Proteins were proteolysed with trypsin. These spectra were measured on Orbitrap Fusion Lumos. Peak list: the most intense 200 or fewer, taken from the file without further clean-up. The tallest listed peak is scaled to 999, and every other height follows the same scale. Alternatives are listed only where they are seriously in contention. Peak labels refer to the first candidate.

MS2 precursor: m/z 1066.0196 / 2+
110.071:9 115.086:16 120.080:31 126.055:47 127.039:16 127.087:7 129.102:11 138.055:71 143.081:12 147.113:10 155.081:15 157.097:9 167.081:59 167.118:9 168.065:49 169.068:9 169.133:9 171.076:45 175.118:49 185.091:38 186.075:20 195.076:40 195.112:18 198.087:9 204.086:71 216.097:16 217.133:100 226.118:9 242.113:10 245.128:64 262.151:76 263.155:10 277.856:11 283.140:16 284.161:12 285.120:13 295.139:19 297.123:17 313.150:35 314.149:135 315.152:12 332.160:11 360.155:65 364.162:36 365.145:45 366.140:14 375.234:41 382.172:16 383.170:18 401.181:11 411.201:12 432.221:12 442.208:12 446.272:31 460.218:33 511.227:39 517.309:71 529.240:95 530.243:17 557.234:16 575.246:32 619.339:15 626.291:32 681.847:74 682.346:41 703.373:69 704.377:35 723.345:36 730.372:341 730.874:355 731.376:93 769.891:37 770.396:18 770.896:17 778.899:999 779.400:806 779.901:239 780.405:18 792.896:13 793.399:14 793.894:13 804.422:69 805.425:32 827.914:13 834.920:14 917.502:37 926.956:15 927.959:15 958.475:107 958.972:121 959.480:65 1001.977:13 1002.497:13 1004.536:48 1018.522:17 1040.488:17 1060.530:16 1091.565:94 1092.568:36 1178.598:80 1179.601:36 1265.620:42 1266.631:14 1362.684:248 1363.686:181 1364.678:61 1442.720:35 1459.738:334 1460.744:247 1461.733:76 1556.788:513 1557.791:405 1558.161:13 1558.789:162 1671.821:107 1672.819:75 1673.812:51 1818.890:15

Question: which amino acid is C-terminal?
That is arginine (R).

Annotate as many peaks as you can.
115.086 internal AA-CO; 120.080 immonium F; 143.081 internal AA; 157.097 internal SP-CO; 167.081 internal SP-H2O; 167.118 internal PP-CO; 175.118 y1; 185.091 internal SP; 195.112 internal PP; 198.087 b3-H2O; 216.097 b3; 242.113 internal GSP; 245.128 y2-NH3; 262.151 y2; 263.155 y2 isotope; 295.139 b4-H2O; 313.150 b4; 314.149 internal SPF-H2O; 315.152 internal SPF-H2O isotope; 332.160 internal SPF; 360.155 internal PFS[+27.9949]; 375.234 y3; 432.221 a5; 442.208 b5-H2O; 446.272 y4; 460.218 b5; 517.309 y5; 557.234 b6-H2O; 575.246 b6; 681.847 y14++; 682.346 y14++ isotope; 703.373 y7; 704.377 y7 isotope; 730.372 y15++; 730.874 y15++ isotope; 731.376 y15++ 2nd isotope; 769.891 y16-H2O++; 770.396 y16-H2O++ isotope; 770.896 y16-H2O++ 2nd isotope; 778.899 y16++; 779.400 y16++ isotope; 779.901 y16++ 2nd isotope; 780.405 y16++ 3rd isotope; 804.422 y8; 805.425 y8 isotope; 917.502 y9; 958.475 y19++; 958.972 y19++ isotope; 959.480 y19++ 2nd isotope; 1004.536 y10; 1091.565 y11; 1092.568 y11 isotope; 1178.598 y12; 1179.601 y12 isotope; 1265.620 y13; 1266.631 y13 isotope; 1362.684 y14; 1363.686 y14 isotope; 1364.678 y14 2nd isotope; 1442.720 y15-NH3; 1459.738 y15; 1460.744 y15 isotope; 1556.788 y16; 1557.791 y16 isotope; 1558.789 y16 2nd isotope; 1671.821 y17; 1672.819 y17 isotope; 1673.812 y17 2nd isotope; 1818.890 y18

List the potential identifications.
{"AGSPFS[+27.9949]PPPSSSSLTGEAAISR": "strong"}

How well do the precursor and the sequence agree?
The computed m/z is 1066.0187; the error is therefore +0.8 ppm.

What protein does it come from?
PDZ and LIM domain protein 2 (PDLIM2, Q96JY6), residues 132 to 153.

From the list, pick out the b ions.
b3, b4, b5 and b6.